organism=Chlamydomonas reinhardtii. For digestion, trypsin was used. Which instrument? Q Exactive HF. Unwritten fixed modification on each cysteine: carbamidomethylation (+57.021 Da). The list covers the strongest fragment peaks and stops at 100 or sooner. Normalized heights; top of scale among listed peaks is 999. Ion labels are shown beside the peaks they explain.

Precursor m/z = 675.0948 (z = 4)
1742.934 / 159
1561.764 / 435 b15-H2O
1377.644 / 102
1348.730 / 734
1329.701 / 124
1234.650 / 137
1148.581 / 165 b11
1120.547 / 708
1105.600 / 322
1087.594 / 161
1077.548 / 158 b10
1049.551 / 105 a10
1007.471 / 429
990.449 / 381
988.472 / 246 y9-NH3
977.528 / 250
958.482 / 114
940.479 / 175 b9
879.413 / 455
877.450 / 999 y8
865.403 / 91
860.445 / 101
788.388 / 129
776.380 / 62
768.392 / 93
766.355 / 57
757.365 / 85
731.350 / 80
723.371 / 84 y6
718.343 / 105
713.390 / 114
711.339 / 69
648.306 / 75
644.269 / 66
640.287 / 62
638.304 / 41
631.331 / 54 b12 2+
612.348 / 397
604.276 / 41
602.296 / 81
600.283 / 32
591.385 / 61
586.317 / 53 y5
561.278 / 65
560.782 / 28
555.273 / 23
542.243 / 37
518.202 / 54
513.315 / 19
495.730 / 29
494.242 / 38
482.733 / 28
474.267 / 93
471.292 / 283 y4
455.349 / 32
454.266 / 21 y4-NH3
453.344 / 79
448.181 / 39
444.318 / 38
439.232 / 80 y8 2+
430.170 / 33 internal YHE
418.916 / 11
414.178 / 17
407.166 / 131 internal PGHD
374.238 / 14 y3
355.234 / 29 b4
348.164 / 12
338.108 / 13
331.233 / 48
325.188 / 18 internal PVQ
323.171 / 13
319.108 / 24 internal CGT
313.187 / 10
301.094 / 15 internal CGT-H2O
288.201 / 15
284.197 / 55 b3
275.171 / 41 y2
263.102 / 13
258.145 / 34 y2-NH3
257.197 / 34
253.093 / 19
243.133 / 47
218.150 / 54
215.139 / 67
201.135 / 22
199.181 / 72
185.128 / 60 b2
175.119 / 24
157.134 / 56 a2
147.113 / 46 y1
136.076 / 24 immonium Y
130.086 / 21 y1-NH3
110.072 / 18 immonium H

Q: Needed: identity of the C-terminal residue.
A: The residue is lysine (K).

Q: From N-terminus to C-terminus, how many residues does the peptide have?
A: The peptide is 25 residues long.

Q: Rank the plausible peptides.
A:
1. ALVAYHEVGHAICGTLQPGHDPVQK - 99%